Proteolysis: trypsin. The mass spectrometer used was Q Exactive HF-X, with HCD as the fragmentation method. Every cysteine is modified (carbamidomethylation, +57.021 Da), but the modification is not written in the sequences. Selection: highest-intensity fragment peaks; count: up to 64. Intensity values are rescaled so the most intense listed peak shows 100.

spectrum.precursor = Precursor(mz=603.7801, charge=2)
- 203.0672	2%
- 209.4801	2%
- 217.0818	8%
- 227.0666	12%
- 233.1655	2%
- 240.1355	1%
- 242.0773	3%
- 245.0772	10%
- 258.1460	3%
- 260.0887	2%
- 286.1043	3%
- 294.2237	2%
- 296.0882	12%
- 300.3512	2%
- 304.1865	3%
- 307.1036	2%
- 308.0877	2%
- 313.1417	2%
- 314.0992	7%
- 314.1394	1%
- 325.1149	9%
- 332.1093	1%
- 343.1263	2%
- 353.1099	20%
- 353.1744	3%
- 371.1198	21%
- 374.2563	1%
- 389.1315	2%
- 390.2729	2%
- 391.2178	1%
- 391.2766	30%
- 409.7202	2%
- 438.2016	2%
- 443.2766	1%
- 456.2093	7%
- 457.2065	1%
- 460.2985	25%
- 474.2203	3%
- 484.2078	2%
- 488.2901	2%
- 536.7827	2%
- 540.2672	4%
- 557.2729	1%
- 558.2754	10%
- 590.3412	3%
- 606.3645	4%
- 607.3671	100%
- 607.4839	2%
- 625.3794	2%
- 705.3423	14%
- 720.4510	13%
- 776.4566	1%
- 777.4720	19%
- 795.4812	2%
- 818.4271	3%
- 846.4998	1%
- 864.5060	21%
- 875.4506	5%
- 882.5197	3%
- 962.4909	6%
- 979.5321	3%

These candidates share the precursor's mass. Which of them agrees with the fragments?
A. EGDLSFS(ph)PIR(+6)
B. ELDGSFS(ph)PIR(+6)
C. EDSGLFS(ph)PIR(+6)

C
Number of matched b and y ions: 5 for A, 5 for B and 12 for C.

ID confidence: confident, 99%
Annotation: internal DS (203.0672), a2 (217.0818), b2-H2O (227.0666), internal SGL-H2O (240.1355), internal DSG-H2O (242.0773), b2 (245.0772), internal SGL (258.1460), internal DSG (260.0887), y2 (294.2237), y5-H3PO4++ (304.1865), b3-H2O (314.0992), b3 (332.1093), y5++ (353.1744), b4-H2O (371.1198), b4 (389.1315), y3 (391.2766), y6++ (409.7202), y4-H3PO4 (460.2985), b5-H2O (484.2078), y4-H2O (540.2672), y4 (558.2754), y5-H3PO4 (607.3671), y5 (705.3423), y6-H3PO4 (720.4510), y7-H3PO4 (777.4720), y6 (818.4271), y8-H3PO4 (864.5060), y7 (875.4506), y8 (962.4909), y9-H3PO4 (979.5321)